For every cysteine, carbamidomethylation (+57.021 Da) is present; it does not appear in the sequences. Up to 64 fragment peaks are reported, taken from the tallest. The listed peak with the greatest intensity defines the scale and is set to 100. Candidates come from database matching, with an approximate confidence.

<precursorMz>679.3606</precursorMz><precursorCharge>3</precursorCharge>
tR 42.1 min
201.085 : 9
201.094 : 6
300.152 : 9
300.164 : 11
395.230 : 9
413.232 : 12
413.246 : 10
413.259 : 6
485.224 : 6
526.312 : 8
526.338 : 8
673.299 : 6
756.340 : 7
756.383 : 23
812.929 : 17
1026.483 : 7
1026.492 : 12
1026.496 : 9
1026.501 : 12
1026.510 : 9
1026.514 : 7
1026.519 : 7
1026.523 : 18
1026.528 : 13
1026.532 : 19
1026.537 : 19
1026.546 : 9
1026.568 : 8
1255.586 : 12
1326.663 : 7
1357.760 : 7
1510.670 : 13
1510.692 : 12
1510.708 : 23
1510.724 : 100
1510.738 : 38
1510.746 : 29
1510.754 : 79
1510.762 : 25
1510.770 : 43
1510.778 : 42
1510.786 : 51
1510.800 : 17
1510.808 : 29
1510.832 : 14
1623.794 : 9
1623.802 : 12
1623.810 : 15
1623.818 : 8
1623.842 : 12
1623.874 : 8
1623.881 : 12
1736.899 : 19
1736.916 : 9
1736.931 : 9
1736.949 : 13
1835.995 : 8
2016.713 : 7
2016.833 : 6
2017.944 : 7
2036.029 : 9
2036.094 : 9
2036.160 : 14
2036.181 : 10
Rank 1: EAVILPSASAAPPDEDLKGR
Certainty: good
Formula: C88H146N24O31
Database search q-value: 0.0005
Source protein: Vicilin-like seed storage protein At2g28490 (LOC107953208, A0A1U8NYI4)
Position in protein: 447-466
Measured neutral mass: 2035.060 Da
Peak assignments:
mz,ion
201.085,b2
300.152,b3
395.230,b4-H2O
413.246,b4
1026.523,y9
1326.663,y13
1510.746,y15
1623.842,y16
1736.916,y17
1835.995,y18

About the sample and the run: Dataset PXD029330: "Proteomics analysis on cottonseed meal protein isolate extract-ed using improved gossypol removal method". Biological source: Gossypium hirsutum. The study developed an alkaline extraction with an acidified ethanol gossypol-removal step to make a cottonseed meal protein isolate fit for human food. Label-free shotgun proteomics compared the isolate before and after gossypol removal, with three biological replicates each. Digestibility fractions from an in vitro pepsin and trypsin/chymotrypsin assay were also profiled. Sample conditions: material: cottonseed meal protein isolate; treatment: gossypol removal (phosphoric acid in ethanol). Proteins were proteolysed with trypsin. Acquired on TripleTOF 6600.